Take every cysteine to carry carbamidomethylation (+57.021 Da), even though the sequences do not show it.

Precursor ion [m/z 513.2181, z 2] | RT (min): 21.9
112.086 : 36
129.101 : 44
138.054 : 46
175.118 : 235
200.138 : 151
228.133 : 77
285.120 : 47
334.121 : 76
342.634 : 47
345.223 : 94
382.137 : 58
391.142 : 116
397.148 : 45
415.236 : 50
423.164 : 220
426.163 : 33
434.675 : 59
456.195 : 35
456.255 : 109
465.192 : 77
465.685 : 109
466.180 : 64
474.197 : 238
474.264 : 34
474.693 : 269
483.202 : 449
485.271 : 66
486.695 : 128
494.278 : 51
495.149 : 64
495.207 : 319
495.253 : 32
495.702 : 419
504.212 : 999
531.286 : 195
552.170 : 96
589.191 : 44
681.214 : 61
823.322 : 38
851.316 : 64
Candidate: NINDGEAVR plus a calcium ion in place of two protons (+37.947 Da), site not determined
Posterior probability: 90%
Other candidates: n/a
Source protein: SusC-like TonB-dependent receptor (Fjoh_0403, A5FMY7) | Location: 767-775 | Observed mass: 1024.422 Da
Peak identities: precursor-18(2+) at 504.212; y1 at 175.118; y5 at 531.286; a2 at 200.138; y7-17(2+) at 391.142; y4-18 at 456.255; b5 at 552.170; y3 at 345.223; b2 at 228.133; y6-17(2+) at 334.121; b4 at 495.149; b8 at 851.316; b6 at 681.214; y6(2+) at 342.634; a8 at 823.322; immonium R-17 at 112.086; y8(2+) at 456.195; y4 at 474.264

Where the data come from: The sample derives from Flavobacterium johnsoniae UW101. Enzyme: trypsin. The peptides were measured on Orbitrap Fusion Lumos.